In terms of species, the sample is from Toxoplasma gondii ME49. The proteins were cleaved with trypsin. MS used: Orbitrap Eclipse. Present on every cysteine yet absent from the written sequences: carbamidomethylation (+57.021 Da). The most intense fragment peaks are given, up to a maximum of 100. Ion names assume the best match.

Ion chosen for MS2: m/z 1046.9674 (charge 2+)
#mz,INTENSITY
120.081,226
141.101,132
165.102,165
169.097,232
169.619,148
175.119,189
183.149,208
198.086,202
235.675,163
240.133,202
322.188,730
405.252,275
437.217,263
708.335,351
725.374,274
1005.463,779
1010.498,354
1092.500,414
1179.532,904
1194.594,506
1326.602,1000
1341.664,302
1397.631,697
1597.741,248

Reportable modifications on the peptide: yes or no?
Nope.

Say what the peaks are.
ion	m/z
Imm-F	120.081
internal PA-CO	141.101
internal PA	169.097
y1	175.119
y2	322.188
y3	437.217
y6	708.335
y9	1005.463
y10	1092.500
y11	1179.532
y12	1326.602
y13	1397.631
y15	1597.741

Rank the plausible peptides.
1. FCSTSLAFSSPAEGVDDFR, probability 0.99

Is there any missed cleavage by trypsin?
Count: 0.